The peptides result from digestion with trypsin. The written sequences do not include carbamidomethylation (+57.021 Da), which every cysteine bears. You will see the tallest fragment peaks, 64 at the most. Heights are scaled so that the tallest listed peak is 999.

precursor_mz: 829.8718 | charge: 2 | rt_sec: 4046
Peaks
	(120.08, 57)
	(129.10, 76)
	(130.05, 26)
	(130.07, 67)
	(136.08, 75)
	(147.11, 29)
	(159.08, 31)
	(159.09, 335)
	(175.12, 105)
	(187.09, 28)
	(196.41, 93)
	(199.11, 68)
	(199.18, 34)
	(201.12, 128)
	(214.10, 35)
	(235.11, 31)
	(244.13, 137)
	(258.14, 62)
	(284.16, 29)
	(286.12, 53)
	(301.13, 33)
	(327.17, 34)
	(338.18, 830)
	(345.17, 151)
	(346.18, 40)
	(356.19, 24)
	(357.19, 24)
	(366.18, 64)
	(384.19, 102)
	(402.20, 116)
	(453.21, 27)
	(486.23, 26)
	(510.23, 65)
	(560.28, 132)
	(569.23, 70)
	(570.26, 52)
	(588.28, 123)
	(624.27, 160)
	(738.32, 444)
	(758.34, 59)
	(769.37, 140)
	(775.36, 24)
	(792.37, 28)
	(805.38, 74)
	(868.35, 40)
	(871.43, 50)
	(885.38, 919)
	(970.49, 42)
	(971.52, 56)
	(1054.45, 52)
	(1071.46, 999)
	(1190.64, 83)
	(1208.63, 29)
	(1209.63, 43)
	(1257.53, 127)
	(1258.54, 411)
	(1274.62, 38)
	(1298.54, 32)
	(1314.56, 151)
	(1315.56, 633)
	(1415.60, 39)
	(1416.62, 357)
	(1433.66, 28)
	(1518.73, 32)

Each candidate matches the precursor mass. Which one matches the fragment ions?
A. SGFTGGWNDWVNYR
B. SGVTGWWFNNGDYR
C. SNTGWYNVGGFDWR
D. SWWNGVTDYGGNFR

B

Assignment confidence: 0.99
Assignments:
120.08	Imm-F
136.08	Imm-Y
159.08	int(TG)
159.09	Imm-W
175.12	y1
201.12	int(VT)
244.13	b3
258.14	int(GVT)
327.17	b4-H2O
338.18	y2
384.19	b5-H2O
402.20	b5
453.21	y3
510.23	y4
560.28	a6
570.26	b6-H2O
588.28	b6
624.27	y5
738.32	y6
868.35	y7-NH3
885.38	y7
1054.45	y8-NH3
1071.46	y8
1257.53	y9
1314.56	y10
1415.60	y11